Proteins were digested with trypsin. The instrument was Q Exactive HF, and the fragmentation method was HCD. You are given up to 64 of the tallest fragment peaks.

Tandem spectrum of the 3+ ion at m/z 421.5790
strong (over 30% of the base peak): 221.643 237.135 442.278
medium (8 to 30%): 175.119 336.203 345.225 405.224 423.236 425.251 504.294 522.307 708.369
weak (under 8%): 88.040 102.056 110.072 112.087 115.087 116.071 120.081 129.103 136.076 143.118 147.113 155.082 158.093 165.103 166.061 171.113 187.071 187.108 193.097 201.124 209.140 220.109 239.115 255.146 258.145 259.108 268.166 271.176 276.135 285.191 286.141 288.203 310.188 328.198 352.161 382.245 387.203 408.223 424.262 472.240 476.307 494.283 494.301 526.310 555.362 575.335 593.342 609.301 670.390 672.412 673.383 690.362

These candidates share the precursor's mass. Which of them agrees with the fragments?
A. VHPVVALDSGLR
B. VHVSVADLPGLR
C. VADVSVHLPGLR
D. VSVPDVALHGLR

B
Per candidate, the matched b and y ions number 4 for A, 13 for B, 10 for C and 4 for D.

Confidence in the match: 99%
Peak annotations:
* 88.040 = immonium D
* 110.072 = immonium H
* 112.087 = immonium R-NH3
* 143.118 = internal VA-CO
* 155.082 = internal PG
* 158.093 = y1-NH3
* 171.113 = internal VA
* 175.119 = y1
* 187.071 = internal AD
* 187.108 = internal VS
* 209.140 = a2
* 221.643 = y4^2
* 237.135 = b2
* 258.145 = internal SVA
* 268.166 = internal LPG
* 271.176 = y2-NH3
* 286.141 = internal VAD
* 288.203 = y2
* 328.198 = y3-NH3
* 336.203 = b3
* 345.225 = y3
* 405.224 = b4-H2O
* 423.236 = b4
* 425.251 = y4-NH3
* 442.278 = y4
* 504.294 = b5-H2O
* 522.307 = b5
* 555.362 = y5
* 575.335 = b6-H2O
* 593.342 = b6
* 670.390 = y6
* 690.362 = b7-H2O
* 708.369 = b7